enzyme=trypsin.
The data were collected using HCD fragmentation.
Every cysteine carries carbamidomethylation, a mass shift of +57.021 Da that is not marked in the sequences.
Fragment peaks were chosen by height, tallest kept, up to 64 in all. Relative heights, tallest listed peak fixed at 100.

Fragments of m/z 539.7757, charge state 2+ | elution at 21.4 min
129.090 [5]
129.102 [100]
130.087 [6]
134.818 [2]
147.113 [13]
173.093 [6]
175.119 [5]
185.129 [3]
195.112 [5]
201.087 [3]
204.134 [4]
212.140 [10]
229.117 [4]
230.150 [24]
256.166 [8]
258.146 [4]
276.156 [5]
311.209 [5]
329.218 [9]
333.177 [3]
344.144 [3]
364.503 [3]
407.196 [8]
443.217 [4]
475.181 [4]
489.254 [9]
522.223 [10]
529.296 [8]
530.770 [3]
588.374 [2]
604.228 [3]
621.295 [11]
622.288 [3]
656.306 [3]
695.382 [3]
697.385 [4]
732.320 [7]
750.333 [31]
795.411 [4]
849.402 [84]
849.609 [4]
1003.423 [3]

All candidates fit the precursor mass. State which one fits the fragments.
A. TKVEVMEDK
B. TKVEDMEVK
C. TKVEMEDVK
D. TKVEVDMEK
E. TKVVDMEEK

D, namely TKVEVDMEK.

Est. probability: 0.99
Fragment annotation: {"y1-H2O": 129.102, "y1-NH3": 130.087, "y1": 147.113, "b2-H2O": 212.140, "internal-VE": 229.117, "b2": 230.150, "y2-H2O": 258.146, "y2": 276.156, "b3-H2O": 311.209, "b3": 329.218, "internal-EVD": 344.144, "y3": 407.196, "internal-VEVD": 443.217, "y8++": 489.254, "y4": 522.223, "p-H2O++": 530.770, "y5": 621.295, "y6-H2O": 732.320, "y6": 750.333, "y7": 849.402}